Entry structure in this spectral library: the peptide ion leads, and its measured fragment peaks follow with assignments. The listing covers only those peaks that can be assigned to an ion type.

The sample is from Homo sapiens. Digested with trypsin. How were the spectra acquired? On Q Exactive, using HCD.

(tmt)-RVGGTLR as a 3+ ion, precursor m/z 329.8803
158.092 29 y1-NH3
175.119 86 y1
193.639 26 b1++
230.170 100 whole tag
271.176 18 y2-NH3
288.203 34 y2
341.713 6 b5-H2O++
350.719 31 b5++
389.251 16 y3
446.272 42 y4
468.313 19 b2-NH3
485.284 6 y5-H2O
503.294 74 y5
525.336 15 b3-NH3
582.356 15 b4-NH3
602.361 27 y6
Chance of being right: 0.99

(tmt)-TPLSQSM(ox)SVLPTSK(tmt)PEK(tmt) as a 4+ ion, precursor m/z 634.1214
171.076 5 TS-H2O internal
189.087 4 TS internal
199.108 3 PT internal
216.098 3 SQ internal
230.170 33 whole tag
303.223 3 a1
331.218 21 b1
376.275 15 y1
480.317 3 y4++
505.317 4 y2
513.360 5 a3
523.834 12 y5++
541.355 18 b3
574.358 16 y6++
602.371 34 y3
610.376 7 b4-H2O
613.880 5 y7-H2O++
622.884 100 y7++
628.386 15 b4
643.397 6 PTSK(tmt) internal
679.425 19 y8++
728.447 4 a5
738.431 3 b5-H2O
756.443 12 b5
763.472 3 y10-H2O++
763.972 4 y10-H2O++ M+1
843.481 3 b6
944.525 30 y13-H2O++
1244.760 4 y7
Chance of being right: 0.90